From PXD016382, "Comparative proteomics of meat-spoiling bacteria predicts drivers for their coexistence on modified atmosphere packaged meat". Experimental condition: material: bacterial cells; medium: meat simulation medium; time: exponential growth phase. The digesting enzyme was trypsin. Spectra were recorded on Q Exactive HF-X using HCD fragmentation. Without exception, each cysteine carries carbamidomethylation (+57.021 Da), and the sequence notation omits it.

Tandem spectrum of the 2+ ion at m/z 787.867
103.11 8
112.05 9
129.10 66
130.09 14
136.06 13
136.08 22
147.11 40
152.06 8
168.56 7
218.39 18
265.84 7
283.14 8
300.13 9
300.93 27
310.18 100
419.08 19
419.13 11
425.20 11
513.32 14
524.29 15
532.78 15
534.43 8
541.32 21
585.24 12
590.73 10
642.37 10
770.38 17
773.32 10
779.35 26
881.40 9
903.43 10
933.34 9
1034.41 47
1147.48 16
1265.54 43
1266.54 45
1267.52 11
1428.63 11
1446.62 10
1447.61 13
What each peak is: 147.11 y_1 +K, 310.18 y_2 +Y, 425.20 y_3 +D, 585.24 y_4 +C, 773.32 y_6 +TS, 933.34 y_7 +C, 1034.41 y_8 +T, 1147.48 y_9 +I, 1446.62 y_12 +GNQ, 541.32 b_5, 642.37 b_6 +T, 903.43 b_8 +CT, 1265.54 b_11 +SCD, 1428.63 b_12 +Y, 129.10 y_1-H2O, 130.09 y_1-NH3, 283.14 b_3-NH3, 524.29 b_5-NH3, 513.32 a_5, 779.35 precursor-NH3^2, 300.13 GNQ internal, 136.08 imm Y, 1266.54 b_11 iso1
Suggested sequence: KGNQITCTSCDYK
Confidence in the match: 90%
PTMs: only the fixed ones | Elemental formula: C63H103N19O24S2 | Monoisotopic mass: 1573.6865 Da | Bonds covered: 10 of 12 | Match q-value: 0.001 | Protein match: DNA topoisomerase 1 (topA, A0A1D2KVS2) | Location: 675-687 | Measured neutral mass: 1573.719 Da | Residues whose order the peaks leave open: G2-Q4